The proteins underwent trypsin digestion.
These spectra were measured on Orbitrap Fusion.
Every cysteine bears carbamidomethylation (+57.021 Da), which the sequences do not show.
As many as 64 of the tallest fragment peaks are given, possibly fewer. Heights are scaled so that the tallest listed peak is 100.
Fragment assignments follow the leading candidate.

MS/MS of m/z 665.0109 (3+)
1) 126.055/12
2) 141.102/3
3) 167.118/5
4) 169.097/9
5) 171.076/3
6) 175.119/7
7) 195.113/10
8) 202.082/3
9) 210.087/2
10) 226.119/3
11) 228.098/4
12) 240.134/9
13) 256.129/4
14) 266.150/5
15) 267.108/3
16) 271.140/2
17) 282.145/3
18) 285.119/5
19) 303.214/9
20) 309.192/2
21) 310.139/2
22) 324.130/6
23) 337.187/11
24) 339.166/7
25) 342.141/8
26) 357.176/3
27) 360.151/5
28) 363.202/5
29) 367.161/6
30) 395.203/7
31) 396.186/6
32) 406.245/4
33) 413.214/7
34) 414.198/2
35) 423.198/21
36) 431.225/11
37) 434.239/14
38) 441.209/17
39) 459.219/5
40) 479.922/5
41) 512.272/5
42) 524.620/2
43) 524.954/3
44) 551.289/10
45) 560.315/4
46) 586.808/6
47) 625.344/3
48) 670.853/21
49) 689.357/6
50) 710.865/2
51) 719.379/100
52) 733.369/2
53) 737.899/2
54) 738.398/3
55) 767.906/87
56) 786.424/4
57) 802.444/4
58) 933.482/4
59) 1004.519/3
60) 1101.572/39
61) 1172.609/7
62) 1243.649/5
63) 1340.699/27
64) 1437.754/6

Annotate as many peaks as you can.
| m/z | ion |
|---|---|
| 141.102 | internal PA-CO |
| 167.118 | internal PP-CO |
| 169.097 | internal PA |
| 175.119 | y1 |
| 195.113 | internal PP |
| 202.082 | b3 |
| 240.134 | internal PAA |
| 266.150 | internal PPA |
| 285.119 | b4-H2O |
| 303.214 | y2 |
| 337.187 | internal PPAA |
| 342.141 | b5-H2O |
| 360.151 | b5 |
| 363.202 | internal PPPA |
| 431.225 | a6 |
| 434.239 | internal PPPAA |
| 441.209 | b6-H2O |
| 459.219 | b6 |
| 551.289 | y9(2+) |
| 560.315 | y4 |
| 586.808 | y10(2+) |
| 670.853 | y12(2+) |
| 689.357 | y5 |
| 710.865 | y13-NH3(2+) |
| 719.379 | y13(2+) |
| 767.906 | y14(2+) |
| 802.444 | y6 |
| 933.482 | y7 |
| 1004.519 | y8 |
| 1101.572 | y9 |
| 1172.609 | y10 |
| 1243.649 | y11 |
| 1340.699 | y12 |
| 1437.754 | y13 |

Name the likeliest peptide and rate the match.
1) GGSTGVPPPAAPAMIEQEKR: 99%

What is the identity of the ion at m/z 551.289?
m/z 551.289 represents y9(2+), namely the last 9 residues (PAMIEQEKR), charge 2+.

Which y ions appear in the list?
y1, y2, y4, y5, y6, y7, y8, y9, y10, y11, y12, y13 and y14.

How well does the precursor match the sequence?
The m/z should be 665.0106 in theory, so the error is +0.5 ppm.